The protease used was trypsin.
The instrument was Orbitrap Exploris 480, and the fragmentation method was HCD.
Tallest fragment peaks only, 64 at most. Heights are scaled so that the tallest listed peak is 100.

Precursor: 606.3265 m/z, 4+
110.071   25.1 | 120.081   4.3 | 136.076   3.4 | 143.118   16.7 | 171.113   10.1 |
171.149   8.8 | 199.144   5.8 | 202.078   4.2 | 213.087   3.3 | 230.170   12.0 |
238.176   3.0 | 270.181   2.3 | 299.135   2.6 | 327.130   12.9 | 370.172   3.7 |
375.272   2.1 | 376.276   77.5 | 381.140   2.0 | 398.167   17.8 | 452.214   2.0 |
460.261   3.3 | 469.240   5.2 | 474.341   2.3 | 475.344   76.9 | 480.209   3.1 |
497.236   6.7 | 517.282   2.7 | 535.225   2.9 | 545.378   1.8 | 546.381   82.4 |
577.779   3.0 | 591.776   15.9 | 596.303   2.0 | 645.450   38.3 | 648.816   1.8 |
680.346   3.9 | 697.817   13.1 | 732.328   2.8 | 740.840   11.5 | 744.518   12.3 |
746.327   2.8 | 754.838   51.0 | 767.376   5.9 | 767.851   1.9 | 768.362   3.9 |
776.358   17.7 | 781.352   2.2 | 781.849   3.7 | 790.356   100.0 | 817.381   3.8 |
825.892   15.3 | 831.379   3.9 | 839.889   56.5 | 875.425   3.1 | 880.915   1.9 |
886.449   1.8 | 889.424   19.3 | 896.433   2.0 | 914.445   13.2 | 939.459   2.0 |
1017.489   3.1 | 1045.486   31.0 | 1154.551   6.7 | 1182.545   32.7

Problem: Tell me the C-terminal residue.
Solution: K (lysine).

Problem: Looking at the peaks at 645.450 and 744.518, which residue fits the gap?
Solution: Measured gap 99.068 versus residue mass 99.068: a match to valine (V).

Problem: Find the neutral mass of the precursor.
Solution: Computed: 2421.277 Da. Method: (m/z − 1.00728) × 4.

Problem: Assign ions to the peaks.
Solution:
790.356 b12^2
546.381 y3
376.276 y1
475.344 y2
839.889 b13^2
754.838 b11^2
645.450 y4
1182.545 b8
1045.486 b7
110.071 Imm-H
889.424 b14^2
398.167 int(PDNA)
143.118 int(AV-CO)
591.776 b8^2
914.445 b6
697.817 b10^2
327.130 int(PDN)
744.518 y5
230.170 cleaved tag
171.113 int(AV)
171.149 int(VV-CO)
497.236 int(PDNAV)
1154.551 a8
767.376 b5
199.144 int(VV)
120.081 Imm-F
680.346 b4
831.379 b13-NH3^2
781.849 b12-NH3^2
136.076 Imm-Y
460.261 b2
213.087 int(PD)
1017.489 a7
238.176 y2^2
746.327 b11-NH3^2
517.282 b3
270.181 int(AVV)
781.352 b12-H2O^2
596.303 int(PDNAVV)
896.433 b6-H2O
880.915 b14-NH3^2
886.449 a6

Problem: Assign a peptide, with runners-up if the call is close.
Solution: (+229.16)-TEGYSFMHPDNAVVVAVK(+229.16), confident, 99%